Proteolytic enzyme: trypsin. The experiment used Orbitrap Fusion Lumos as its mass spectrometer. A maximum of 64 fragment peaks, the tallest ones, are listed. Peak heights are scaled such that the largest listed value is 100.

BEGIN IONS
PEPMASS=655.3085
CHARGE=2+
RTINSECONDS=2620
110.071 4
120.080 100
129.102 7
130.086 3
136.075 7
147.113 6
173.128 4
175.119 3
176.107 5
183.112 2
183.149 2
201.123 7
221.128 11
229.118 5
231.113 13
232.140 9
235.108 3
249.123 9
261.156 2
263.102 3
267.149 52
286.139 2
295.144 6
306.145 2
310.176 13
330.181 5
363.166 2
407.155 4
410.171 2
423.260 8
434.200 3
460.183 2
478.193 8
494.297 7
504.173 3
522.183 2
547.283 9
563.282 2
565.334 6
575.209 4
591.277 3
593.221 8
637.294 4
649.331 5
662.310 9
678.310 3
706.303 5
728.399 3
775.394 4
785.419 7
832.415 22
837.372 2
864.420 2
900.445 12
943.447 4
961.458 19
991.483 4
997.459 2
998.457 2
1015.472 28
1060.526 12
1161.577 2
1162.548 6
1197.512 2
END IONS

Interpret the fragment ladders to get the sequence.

The precursor ion (m/z 655.3085, charge 2+) has a neutral mass of 1308.602 Da.

y series, reading in from the C-terminus, initial value water plus a proton (19.018):
y1 147.113: +128.095 = K
y2 310.176: +163.063 = Y
y3 423.260: +113.084 = L/I
y4 494.297: +71.037 = A
y5 565.334: +71.037 = A
y6 728.399: +163.065 = Y
y7 785.419: +57.020 = G
y8 900.445: +115.026 = tentatively D
y9 1015.472: +115.027 = D
y10 1162.548: +147.076 = F
Delta (MH+ - last y): 147.06 = F

b series, read from the N-terminus, beginning at a proton (1.007):
b2 295.144: +294.137 = tentatively F + F
b3 410.171: +115.027 = D

What the steps support is FFD<115.026>GYAALYK; they leave the rest open. Each L may be isoleucine.

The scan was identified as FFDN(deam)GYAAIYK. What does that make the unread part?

N(deam) accounts for the 115.026 gap (calc. 115.027).
Its calculated mass is 1308.603 Da, and the precursor gives 1308.602.

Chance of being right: 0.99
Matched peaks: 147.113 [y1+], 310.176 [y2+], 423.260 [y3+], 494.297 [y4+], 565.334 [y5+], 728.399 [y6+], 785.419 [y7+], 900.445 [y8+], 1015.472 [y9+], 1162.548 [y10+], 295.144 [b2+], 410.171 [b3+], 129.102 [y1-H2O+], 130.086 [y1-NH3+], 997.459 [y9-H2O+], 267.149 [a2+], 235.108 [int YA], 263.102 [int FD], 306.145 [int YAA], 363.166 [int GYAA], 407.155 [int N(deam)GYA], 120.080 [immonium F], 136.075 [immonium Y], 998.457 [y9-H2O+ 13C]